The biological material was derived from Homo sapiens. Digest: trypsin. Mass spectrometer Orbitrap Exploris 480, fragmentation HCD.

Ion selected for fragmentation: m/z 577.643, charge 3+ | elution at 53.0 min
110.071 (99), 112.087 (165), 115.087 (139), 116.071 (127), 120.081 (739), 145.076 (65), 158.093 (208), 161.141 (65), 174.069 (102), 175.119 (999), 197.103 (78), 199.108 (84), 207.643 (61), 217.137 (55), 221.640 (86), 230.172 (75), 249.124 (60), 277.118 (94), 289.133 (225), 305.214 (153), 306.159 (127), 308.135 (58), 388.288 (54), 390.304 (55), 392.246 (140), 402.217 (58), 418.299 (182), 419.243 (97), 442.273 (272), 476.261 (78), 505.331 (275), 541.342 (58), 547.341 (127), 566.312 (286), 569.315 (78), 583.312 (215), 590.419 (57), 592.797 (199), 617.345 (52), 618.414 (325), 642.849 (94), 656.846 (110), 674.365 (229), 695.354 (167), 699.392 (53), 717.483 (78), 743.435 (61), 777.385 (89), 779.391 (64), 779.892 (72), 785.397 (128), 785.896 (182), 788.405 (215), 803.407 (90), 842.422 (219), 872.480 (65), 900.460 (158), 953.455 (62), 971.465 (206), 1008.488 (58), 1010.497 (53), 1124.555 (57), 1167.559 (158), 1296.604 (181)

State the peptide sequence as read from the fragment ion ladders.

Neutral precursor mass: 1729.907 Da, from m/z 577.643 at charge 3+.

y ions in order from the C-terminus, measured from water plus a proton (19.018):
y1 175.119: +156.101 = R
y2 306.159: +131.040 = M
y3 419.243: +113.084 = L/I
y4 566.312: +147.069 = F
y5 695.354: +129.042 = E
y6 842.422: +147.068 = F
y7 971.465: +129.043 = E
Spacing between the final y ion and MH+: 759.45 = a gap, not read here

b series, read from the N-terminus, starting from a proton (1.007):
b1 418.299: +417.292 = L/I with the terminal +304.21
b2 547.341: +129.042 = E

Across the two ladders, b 547.341 to the complement of y 971.465: 213.12 = a gap that could be G + R, or N + V

Result: [TMTpro]-LE[gap 213.12]EFEFLMR, incomplete where a mass is shown. Mass does not tell L from I, so L stands for either.

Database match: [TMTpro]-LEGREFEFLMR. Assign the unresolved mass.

- GR: calculated 213.123, observed 213.12
Its calculated mass is 1729.915 Da, and the precursor gives 1729.907.

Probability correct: 0.99
What each peak is: R-NH3 immonium (112.09), F immonium (120.08), y1-NH3+ (158.09), y1+ (175.12), int. EF-CO (249.12), int. EF (277.12), y2-NH3+ (289.13), cleaved tag (305.21), y2+ (306.16), a1+ (390.30), y3-NH3+ (402.22), b1+ (418.30), y3+ (419.24), b2+ (547.34), y4+ (566.31), b7++ (583.31), y9++ (592.80), b8++ (656.85), y5+ (695.35), b4-NH3+ (743.44), y6+ (842.42), b5-NH3+ (872.48), y7-H2O+ (953.46), y7+ (971.47), y9-NH3+ (1167.56), y10-NH3+ (1296.60)